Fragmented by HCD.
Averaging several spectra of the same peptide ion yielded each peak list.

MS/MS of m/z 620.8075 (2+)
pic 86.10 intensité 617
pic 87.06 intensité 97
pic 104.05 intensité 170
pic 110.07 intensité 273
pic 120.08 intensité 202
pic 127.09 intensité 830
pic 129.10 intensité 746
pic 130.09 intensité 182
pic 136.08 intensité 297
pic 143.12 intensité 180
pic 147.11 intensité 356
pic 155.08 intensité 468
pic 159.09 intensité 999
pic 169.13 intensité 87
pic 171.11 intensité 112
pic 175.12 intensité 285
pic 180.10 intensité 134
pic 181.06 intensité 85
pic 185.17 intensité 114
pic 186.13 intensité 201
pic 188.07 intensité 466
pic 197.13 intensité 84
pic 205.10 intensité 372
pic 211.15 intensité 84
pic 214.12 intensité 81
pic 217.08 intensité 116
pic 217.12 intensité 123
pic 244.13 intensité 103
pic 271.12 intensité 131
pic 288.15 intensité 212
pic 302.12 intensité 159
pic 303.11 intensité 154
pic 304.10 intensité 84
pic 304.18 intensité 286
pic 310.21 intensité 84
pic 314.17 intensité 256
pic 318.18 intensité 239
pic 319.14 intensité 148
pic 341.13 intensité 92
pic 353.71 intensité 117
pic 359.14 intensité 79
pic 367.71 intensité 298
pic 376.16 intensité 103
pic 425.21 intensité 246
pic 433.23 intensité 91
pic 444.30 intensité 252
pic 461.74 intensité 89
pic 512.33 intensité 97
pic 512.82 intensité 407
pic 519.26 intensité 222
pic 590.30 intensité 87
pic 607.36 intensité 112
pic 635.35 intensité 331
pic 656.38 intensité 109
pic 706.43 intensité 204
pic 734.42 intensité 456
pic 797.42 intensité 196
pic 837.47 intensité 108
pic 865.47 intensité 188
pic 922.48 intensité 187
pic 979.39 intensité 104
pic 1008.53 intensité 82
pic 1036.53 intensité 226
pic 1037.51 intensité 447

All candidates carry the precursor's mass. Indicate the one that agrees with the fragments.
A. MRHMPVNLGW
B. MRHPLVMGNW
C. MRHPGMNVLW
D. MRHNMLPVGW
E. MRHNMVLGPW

B, i.e. MRHPLVMGNW. Number of matched b and y ions: 4 for A, 12 for B, 5 for C, 4 for D and 4 for E.

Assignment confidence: 99%
Fragment assignments: 205.10 y1, 319.14 y2, 288.15 b2, 425.21 b3, 635.35 b5, 318.18 b5 2+, 734.42 b6, 367.71 b6 2+, 433.23 b7 2+, 922.48 b8, 461.74 b8 2+, 1036.53 b9, 302.12 y2-NH3, 359.14 y3-NH3, 271.12 b2-NH3, 607.36 a5, 706.43 a6, 1008.53 a9, 303.11 int MGN, 310.21 int PLV, 86.10 imm. L/I, 87.06 imm. N, 104.05 imm. M, 110.07 imm. H, 159.09 imm. W